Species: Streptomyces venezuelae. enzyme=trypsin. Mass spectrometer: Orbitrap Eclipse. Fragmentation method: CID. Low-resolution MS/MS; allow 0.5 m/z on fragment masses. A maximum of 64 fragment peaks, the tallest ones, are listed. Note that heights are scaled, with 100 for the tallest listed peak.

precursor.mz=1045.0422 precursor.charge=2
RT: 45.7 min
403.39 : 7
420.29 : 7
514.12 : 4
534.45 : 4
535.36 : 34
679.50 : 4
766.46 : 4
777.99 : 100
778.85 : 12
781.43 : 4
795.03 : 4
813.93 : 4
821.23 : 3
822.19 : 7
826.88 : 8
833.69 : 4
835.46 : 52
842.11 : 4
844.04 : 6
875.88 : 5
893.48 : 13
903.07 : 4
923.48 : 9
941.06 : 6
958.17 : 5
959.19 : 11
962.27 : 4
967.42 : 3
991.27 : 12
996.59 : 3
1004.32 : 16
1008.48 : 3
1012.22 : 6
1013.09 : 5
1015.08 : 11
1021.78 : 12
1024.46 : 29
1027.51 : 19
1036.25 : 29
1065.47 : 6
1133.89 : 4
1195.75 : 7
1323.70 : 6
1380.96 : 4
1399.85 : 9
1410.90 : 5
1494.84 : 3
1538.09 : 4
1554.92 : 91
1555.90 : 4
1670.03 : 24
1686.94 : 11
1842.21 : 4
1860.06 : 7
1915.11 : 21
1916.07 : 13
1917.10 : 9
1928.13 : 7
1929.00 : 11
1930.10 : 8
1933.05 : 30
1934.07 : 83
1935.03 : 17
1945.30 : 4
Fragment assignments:
mz,ion
403.39,y3
679.50,y5
766.46,y6
1008.48,y8
1065.47,y9
1554.92,y11
777.99,y11^2+
1670.03,y12
835.46,y12^2+
420.29,b1
535.36,b2
1195.75,b6
1323.70,b7
1410.90,b8
1686.94,b10
844.04,b10^2+
893.48,b11^2+
1915.11,b12
958.17,b12^2+
996.59,a4
1036.25,precursor-18^2+
1555.90,y11 13C
1916.07,b12 13C
Best candidate: [+304.2071]-DDGK[+304.2071]GNQSFEVER - 99%
PTMs: a TMTpro tag on the N-terminus and a TMTpro tag on K4; Calculated mass: 2088.0733 Da; Intensity explained: 52%; Backbone bonds with an ion: 10 of 12; Measured neutral mass: 2088.070 Da; Residues the ladder does not order: G3-K4, F9-E10